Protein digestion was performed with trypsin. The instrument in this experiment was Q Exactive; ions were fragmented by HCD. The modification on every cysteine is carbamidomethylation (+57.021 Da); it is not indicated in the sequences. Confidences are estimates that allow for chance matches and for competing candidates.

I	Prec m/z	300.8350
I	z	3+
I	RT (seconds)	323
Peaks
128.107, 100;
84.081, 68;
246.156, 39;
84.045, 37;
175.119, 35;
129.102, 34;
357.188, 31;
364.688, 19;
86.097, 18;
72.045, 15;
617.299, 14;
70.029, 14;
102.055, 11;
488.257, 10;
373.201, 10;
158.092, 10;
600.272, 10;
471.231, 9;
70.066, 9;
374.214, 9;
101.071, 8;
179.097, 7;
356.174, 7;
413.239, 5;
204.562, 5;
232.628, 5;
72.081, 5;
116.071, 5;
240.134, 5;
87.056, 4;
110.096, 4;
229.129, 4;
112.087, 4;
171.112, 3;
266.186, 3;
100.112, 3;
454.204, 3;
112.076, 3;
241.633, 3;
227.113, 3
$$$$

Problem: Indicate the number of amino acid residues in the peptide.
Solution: The peptide has 7 residues.

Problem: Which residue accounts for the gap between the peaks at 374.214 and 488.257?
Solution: The separation is 114.043, consistent with asparagine (N) at residue mass 114.043.

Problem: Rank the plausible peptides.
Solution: [Acetyl]-LKENQAR - high, 98%

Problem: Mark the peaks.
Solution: 175.119 = y1, 246.156 = y2, 374.214 = y3, 488.257 = y4, 617.299 = y5, 373.201 = y6^2, 413.239 = b3, 158.092 = y1-NH3, 229.129 = y2-NH3, 357.188 = y3-NH3, 179.097 = y3-NH3^2, 471.231 = y4-NH3, 600.272 = y5-NH3, 364.688 = y6-NH3^2, 266.186 = b2-H2O, 128.107 = a1, 84.045 = imm(E-H2O), 84.081 = imm(K-NH3), 86.097 = imm(L/I), 87.056 = imm(N), 101.071 = imm(Q), 102.055 = imm(E), 112.087 = imm(R-NH3)